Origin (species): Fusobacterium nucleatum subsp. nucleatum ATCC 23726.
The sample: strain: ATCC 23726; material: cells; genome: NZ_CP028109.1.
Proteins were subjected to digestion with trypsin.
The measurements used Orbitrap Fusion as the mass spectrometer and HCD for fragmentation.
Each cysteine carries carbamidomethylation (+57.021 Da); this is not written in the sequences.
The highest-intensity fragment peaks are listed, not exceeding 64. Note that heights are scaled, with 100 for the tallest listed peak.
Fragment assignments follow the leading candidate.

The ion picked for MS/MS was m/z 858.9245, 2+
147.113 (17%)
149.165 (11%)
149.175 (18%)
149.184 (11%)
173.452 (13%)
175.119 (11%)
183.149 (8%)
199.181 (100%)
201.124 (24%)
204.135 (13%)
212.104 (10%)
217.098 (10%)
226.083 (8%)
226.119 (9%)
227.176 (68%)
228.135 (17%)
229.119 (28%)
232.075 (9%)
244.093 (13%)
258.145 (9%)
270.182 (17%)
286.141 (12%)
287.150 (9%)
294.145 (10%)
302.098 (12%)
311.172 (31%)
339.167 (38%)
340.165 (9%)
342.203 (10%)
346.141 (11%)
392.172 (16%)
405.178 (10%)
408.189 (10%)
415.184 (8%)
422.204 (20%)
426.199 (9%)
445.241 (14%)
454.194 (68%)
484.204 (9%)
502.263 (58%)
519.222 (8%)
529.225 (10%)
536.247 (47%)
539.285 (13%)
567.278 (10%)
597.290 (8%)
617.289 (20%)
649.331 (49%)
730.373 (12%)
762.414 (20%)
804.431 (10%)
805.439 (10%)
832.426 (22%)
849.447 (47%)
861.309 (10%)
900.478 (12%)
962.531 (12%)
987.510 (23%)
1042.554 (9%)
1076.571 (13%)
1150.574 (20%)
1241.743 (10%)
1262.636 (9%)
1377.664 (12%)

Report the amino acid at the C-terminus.
K, lysine.

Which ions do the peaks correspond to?
y1 +K at 147.113; y4 +PNS at 445.241; y5 +G at 502.263; y6 +D at 617.289; y7 +L at 730.373; y9 +GL at 900.478; y10 +S at 987.510; y11 +Y at 1150.574; b2 +[Gln->pyro-Glu]-QN at 226.083; b3 +I at 339.167; b4 +D at 454.194; b5 +I at 567.278; a3 at 311.172; a4 at 426.199; a5 at 539.285; internal SGL at 258.145; internal LDG at 286.141; internal IDI at 342.203

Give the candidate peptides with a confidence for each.
[Gln->pyro-Glu]-QNIDIYSGLLDGPNSK
Assignment confidence: high, 99%